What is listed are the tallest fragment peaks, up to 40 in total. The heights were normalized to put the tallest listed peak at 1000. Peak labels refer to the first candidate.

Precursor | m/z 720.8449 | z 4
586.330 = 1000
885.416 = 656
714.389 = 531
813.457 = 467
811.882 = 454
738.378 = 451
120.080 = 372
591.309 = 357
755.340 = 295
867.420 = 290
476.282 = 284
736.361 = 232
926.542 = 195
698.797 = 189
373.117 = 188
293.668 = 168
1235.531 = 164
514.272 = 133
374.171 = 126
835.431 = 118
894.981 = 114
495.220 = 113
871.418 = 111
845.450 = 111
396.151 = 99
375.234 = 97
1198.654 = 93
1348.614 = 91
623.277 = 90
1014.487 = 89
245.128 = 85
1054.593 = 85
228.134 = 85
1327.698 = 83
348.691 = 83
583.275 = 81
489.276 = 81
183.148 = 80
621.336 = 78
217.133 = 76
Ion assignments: 120.080 -> immonium F; 217.133 -> internal FP-CO; 245.128 -> internal FP; 374.171 -> internal PFE; 375.234 -> y3; 476.282 -> y4; 591.309 -> y5; 698.797 -> b11^2; 738.378 -> y6; 755.340 -> b12^2; 811.882 -> b13^2; 867.420 -> y7; 885.416 -> b14^2; 1014.487 -> y8
Interpretation: GFIC[+57.0215]QIC[+57.0215]QHHDIIFPFEFDTTVR - 0.90
Modified residues: carbamidomethylation on C4 and carbamidomethylation on C7; Error: -0.6 ppm; Share of listed intensity explained: 45%; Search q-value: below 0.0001; From protein: Pleckstrin homology domain-containing family M member 1 (PLEKHM1, Q9Y4G2); Residues: 998-1020; Taxon: Homo sapiens

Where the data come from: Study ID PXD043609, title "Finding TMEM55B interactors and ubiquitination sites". Sample organism: Homo sapiens. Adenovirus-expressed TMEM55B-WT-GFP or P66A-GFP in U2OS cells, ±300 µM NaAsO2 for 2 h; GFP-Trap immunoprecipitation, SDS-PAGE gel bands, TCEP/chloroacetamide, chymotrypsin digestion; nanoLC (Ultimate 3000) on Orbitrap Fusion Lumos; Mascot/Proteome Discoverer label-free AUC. Experimental condition: strain: U2OS; material: cells; genotype: overexpression of TMEM55B-GFP; extract: GFP immunoprecipitation, gel bands. Instrument: Orbitrap Fusion Lumos; fragmentation: HCD.